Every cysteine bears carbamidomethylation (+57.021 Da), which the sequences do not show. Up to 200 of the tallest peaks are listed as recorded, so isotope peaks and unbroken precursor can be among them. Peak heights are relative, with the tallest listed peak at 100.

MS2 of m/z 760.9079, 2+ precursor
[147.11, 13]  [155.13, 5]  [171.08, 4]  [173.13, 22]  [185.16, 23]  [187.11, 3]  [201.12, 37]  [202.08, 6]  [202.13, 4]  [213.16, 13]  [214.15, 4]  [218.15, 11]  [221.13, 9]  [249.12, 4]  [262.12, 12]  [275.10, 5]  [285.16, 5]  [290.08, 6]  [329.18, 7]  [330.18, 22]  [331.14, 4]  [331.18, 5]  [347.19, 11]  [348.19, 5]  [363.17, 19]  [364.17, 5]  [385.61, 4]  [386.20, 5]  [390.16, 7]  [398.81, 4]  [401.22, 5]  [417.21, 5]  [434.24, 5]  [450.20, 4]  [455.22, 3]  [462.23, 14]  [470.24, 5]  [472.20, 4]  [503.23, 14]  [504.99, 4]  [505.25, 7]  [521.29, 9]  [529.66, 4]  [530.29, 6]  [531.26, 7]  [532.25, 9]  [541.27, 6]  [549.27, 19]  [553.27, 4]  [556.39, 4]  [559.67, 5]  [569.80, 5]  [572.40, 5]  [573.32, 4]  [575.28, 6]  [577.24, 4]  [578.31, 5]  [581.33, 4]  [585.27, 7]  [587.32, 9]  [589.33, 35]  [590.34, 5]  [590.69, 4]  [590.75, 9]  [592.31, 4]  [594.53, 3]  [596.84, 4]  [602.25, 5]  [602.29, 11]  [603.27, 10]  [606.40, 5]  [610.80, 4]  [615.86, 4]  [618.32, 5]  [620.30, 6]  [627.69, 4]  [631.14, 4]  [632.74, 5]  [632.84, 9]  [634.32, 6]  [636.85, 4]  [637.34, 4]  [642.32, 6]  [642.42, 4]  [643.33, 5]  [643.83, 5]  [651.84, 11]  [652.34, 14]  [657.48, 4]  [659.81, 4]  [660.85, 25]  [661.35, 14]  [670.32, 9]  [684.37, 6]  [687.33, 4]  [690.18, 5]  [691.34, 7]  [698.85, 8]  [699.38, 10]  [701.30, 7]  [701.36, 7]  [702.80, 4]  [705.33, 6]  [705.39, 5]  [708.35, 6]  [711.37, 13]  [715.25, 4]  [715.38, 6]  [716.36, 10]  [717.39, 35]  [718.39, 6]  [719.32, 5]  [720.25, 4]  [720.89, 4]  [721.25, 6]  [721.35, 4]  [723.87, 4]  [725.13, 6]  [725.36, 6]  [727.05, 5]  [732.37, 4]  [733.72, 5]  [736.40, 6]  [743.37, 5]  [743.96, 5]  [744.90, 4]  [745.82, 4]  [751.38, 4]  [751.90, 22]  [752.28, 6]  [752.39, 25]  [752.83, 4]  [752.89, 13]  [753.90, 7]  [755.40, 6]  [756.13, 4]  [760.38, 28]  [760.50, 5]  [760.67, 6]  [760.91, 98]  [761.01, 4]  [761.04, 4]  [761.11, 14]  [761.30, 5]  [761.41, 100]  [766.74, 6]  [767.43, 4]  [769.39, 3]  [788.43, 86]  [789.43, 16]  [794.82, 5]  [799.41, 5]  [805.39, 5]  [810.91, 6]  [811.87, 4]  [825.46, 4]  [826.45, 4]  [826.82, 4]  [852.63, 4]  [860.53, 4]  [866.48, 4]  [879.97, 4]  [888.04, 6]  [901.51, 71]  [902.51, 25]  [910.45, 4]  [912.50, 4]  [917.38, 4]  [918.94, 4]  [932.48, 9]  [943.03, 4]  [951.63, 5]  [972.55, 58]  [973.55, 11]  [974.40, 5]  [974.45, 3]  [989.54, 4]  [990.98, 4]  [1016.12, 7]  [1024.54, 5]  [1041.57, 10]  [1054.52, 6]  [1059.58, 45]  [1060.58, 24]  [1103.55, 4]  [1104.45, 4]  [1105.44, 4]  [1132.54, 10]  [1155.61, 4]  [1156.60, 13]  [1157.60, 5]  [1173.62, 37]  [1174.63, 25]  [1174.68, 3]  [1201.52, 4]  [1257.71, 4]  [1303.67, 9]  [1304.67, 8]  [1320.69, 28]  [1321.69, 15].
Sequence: VTFNSALAQK(gg)EAK
Match confidence: 0.99
Mods: a diglycine remnant of ubiquitin on K10
Elemental formula: C66H109N19O22
Monoisotopic mass: 1519.7995 Da
Error: +1.2 ppm
Matched intensity: 58%
Backbone bonds with an ion: 12 of 12
Species: Homo sapiens
Measured neutral mass: 1519.801 Da
Residues the ladder does not order: none
Fragment annotation:
147.11  y1
173.13  a2
201.12  b2
202.08  internal NS
202.13  b2 isotope
218.15  y2
221.13  internal TF-CO
249.12  internal TF
262.12  internal FN
329.18  y3-H2O
330.18  b3-H2O
331.18  b3-H2O isotope
347.19  y3
348.19  y3 isotope
363.17  internal TFN
364.17  internal TFN isotope
386.20  y6-NH3 2+
434.24  a4
450.20  internal TFNS
462.23  b4
521.29  y9-H2O 2+
530.29  y9 2+
531.26  b5-H2O
549.27  b5
578.31  y10-H2O 2+
587.32  y10 2+
589.33  y4
592.31  a6
602.29  b6-H2O
603.27  b6-NH3
620.30  b6
643.33  b11-H2O 2+
643.83  b11-H2O 2+ isotope
651.84  y11-H2O 2+
652.34  b11 2+
660.85  y11 2+
661.35  y11 2+ isotope
699.38  y5-H2O
711.37  y12 2+
715.38  b7-H2O
716.36  b7-NH3
717.39  y5
718.39  y5 isotope
751.90  precursor-H2O 2+
752.39  precursor-NH3 2+
752.89  precursor-NH3 2+ isotope
760.91  precursor 2+
788.43  y6
789.43  y6 isotope
901.51  y7
902.51  y7 isotope
932.48  b9
972.55  y8
973.55  y8 isotope
1041.57  y9-H2O
1059.58  y9
1060.58  y9 isotope
1155.61  y10-H2O
1173.62  y10
1174.63  y10 isotope
1303.67  b11
1304.67  b11 isotope
1320.69  y11
1321.69  y11 isotope

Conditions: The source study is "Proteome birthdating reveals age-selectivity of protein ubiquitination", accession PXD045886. In terms of species, the sample is from Homo sapiens. The study develops proteome birthdating, which barcodes proteins by their time of synthesis with NeuCode isotopic lysine labels, to measure turnover and the age distribution of ubiquitinated proteins in human cells. These two runs are vehicle (DMSO) treated replicates. Recorded for this sample: treatment: vehicle (DMSO). Protein cleavage by trypsin. Run on Orbitrap Fusion Lumos, fragmented with HCD.